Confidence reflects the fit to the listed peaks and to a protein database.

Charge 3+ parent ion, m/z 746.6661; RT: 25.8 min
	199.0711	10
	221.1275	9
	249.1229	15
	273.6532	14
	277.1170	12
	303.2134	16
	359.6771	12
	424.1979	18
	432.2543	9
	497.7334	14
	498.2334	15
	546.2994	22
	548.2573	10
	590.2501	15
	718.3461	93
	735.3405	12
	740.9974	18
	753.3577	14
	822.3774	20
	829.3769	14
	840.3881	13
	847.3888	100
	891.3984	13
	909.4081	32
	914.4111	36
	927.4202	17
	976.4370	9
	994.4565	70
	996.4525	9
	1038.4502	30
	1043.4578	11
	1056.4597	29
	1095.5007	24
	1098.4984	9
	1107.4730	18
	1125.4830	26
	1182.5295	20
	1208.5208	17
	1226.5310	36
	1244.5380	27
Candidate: [Acetyl]-IDRYYSSESTFEGDNERK (confidence 0.90)
PTMs: acetylation on the N-terminus
Chemical formula: C95H140N26O37
Monoisotopic mass: 2236.9873 Da
Error: -4.8 ppm
Bonds covered: 11 of 17
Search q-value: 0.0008
Protein's organism: Flavobacterium johnsoniae
Neutral mass: 2236.976 Da
Residues the ladder does not order: I1-Y5, G13-D14, R17-K18
Matched peaks: 221.1275 (TF-CO internal); 249.1229 (TF internal); 273.6532 (y(4)²⁺); 277.1170 (FE internal); 303.2134 (y(2)); 359.6771 (y(6)²⁺); 424.1979 (y(7)²⁺); 432.2543 (y(3)); 497.7334 (y(8)²⁺); 498.2334 (y(8)²⁺ isotope); 546.2994 (y(4)); 548.2573 (y(9)²⁺); 718.3461 (y(6)); 735.3405 (b(5)-H2O); 740.9974 (p-NH3³⁺); 753.3577 (b(5)); 822.3774 (b(6)-H2O); 829.3769 (y(7)-H2O); 840.3881 (b(6)); 847.3888 (y(7)); 909.4081 (b(7)-H2O); 927.4202 (b(7)); 976.4370 (y(8)-H2O); 994.4565 (y(8)); 1038.4502 (b(8)-H2O); 1056.4597 (b(8)); 1095.5007 (y(9)); 1125.4830 (b(9)-H2O); 1182.5295 (y(10)); 1226.5310 (b(10)-H2O); 1244.5380 (b(10))

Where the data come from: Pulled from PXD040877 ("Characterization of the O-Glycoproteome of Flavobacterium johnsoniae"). The sample was obtained from Flavobacterium johnsoniae UW101. The protease used was trypsin. Source instrument: Orbitrap Fusion Lumos.